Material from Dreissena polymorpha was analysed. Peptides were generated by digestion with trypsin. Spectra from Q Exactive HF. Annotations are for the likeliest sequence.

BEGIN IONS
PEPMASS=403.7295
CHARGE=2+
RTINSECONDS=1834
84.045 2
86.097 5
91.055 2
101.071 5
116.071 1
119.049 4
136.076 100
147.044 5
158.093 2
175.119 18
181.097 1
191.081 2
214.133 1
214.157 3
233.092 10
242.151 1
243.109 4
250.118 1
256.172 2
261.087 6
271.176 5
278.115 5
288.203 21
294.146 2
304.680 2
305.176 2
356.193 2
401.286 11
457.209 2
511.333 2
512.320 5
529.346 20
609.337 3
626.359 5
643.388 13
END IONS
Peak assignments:
ion	m/z
y1+	175.119
y2+	288.203
y5+	529.346
y6+	643.388
b2+	278.115
y1-NH3+	158.093
y2-NH3+	271.176
y5-NH3+	512.320
y6-NH3+	626.359
b2-NH3+	261.087
a2+	250.118
int(AAV)	242.151
int(NAAV)	356.193
imm. L/I	86.097
imm. Y	136.076
Interpretation: YNAAVLR
Confidence: 95%
Could also be: -
Mods: none; Elemental formula: C36H59N11O10; Precursor mass error: -0.2 ppm; Matched intensity: 76%; Bond coverage: 4 of 6; Source protein: Uncharacterized protein (DPMN_173172, A0A9D4IHB7); Position in protein: 34-40; Taxon: Dreissena polymorpha